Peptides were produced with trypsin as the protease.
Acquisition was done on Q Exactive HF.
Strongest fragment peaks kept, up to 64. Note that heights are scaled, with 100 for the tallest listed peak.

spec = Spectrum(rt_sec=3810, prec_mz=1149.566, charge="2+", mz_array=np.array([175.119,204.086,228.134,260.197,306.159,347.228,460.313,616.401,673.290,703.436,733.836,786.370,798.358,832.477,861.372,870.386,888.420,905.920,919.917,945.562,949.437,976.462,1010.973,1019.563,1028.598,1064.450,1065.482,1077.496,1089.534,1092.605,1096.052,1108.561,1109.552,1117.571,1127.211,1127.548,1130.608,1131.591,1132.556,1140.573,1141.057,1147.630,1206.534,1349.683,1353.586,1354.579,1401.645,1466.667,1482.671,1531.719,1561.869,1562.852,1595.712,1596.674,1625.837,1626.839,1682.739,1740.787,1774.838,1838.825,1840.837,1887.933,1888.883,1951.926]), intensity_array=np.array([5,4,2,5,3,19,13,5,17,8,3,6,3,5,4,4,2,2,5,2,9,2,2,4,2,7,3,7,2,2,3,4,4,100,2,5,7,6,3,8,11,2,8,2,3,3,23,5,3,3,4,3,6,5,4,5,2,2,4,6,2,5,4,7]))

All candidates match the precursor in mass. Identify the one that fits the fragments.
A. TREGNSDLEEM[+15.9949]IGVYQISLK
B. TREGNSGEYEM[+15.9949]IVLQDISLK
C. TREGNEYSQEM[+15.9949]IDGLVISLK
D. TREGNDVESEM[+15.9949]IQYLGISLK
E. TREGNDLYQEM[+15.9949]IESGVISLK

Best fit: E
b and y ions matched in the spectrum: 7 for A, 10 for B, 8 for C, 9 for D and 26 for E.

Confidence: 99%
Annotated peaks:
260.197 y(2)
347.228 y(3)
460.313 y(4)
616.401 y(6)
703.436 y(7)
832.477 y(8)
945.562 y(9)
1092.605 y(10)
1349.683 y(12)
1625.837 y(14)
673.290 b(6)
786.370 b(7)
949.437 b(8)
1077.496 b(9)
1206.534 b(10)
1353.586 b(11)
1466.667 b(12)
733.836 b(12) 2+
1595.712 b(13)
798.358 b(13) 2+
1682.739 b(14)
870.386 b(15) 2+
1838.825 b(16)
919.917 b(16) 2+
1951.926 b(17)
976.462 b(17) 2+
1028.598 y(10)-CH4SO
861.372 b(15)-H2O 2+
1010.973 b(18)-H2O 2+
1117.571 p-CH4SO 2+
1140.573 p-H2O 2+
1141.057 p-NH3 2+
1354.579 b(11) M+1
1626.839 y(14) M+1